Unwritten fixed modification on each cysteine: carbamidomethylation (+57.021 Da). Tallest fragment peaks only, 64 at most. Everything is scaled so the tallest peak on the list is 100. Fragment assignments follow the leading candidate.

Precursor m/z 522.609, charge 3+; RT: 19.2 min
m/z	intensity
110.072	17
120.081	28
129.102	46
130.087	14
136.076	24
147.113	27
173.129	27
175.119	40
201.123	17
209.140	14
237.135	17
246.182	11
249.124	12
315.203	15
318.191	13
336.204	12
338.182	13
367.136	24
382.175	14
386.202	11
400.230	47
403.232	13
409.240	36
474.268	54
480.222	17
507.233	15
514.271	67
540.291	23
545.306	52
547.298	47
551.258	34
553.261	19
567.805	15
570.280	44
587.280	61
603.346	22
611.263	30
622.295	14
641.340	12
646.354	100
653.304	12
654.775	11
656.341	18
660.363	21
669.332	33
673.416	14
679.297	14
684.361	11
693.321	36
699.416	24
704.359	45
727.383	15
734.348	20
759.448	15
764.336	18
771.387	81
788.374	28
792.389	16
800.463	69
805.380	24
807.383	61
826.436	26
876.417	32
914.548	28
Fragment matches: 175.119 y1, 403.232 y3, 474.268 y4, 545.306 y5, 646.354 y6, 759.448 y7, 367.136 b3, 480.222 b4, 551.258 b5, 622.295 b6, 807.383 b9, 386.202 y3-NH3, 660.363 y14-NH3++, 110.072 Imm-H
Candidate: DNHIAAAGGITAAVER [99%]
Modifications: none | Elemental formula: C65H108N22O23 | Calculated mass: 1564.7958 Da | Share of listed intensity explained: 26% | Backbone bonds with an ion: 10 of 15 | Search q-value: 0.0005 | Protein match: Nicotinate-nucleotide pyrophosphorylase [carboxylating] (PPAR00522_LOCUS2048, A0A7S0USH4) | Measured neutral mass: 1564.805 Da | Residues whose order the peaks leave open: D1-H3, A7-G9, V14-E15

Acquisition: Sample origin: Polytomella sp. SAG 198.80. Sample details: strain: SAG 198.80; material: cells; medium: HAP medium with acetate (1 gC/L); time: exponential growth phase. Peptides were produced with trypsin as the protease. Data were collected on Q Exactive HF.